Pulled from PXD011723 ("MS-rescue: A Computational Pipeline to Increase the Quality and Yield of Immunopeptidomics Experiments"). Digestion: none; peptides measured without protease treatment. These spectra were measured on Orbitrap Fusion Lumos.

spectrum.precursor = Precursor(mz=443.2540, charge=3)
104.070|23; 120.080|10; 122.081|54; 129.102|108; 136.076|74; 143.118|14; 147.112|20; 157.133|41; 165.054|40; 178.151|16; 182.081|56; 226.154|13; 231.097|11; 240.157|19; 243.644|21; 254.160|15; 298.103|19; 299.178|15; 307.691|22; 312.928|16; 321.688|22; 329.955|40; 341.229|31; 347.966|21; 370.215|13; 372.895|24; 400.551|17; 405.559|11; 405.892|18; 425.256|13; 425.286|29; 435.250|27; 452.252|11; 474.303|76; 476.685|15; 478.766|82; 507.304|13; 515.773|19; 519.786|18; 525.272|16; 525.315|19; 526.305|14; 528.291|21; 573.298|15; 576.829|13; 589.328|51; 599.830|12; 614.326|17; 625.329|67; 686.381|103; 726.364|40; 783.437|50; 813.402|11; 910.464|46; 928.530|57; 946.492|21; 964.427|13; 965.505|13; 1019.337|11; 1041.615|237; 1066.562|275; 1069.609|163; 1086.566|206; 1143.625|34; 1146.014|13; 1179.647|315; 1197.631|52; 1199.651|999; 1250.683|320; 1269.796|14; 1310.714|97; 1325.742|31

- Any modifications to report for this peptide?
  No, none to report.

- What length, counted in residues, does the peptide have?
  It contains 11 residues.

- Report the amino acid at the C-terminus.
  Leucine or isoleucine, written L/I.

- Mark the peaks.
  y4: 474.30
y5: 589.33
y6: 686.38
y7: 783.44
y8: 946.49
y10: 1199.65
b2: 226.15
b5(2+): 321.69
b6(2+): 370.22
b4-NH3: 528.29
imm. Y: 136.08

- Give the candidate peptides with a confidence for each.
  {"KPRYPPDSVRL": "very strong, 99%"}

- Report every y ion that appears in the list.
  y4, y5, y6, y7, y8 and y10.

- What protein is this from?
  Histone-lysine N-methyltransferase SMYD3 (SMYD3, Q9H7B4), residues 94 to 104.

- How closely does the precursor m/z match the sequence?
  Theoretical m/z = 443.2542, thus error = -0.5 ppm.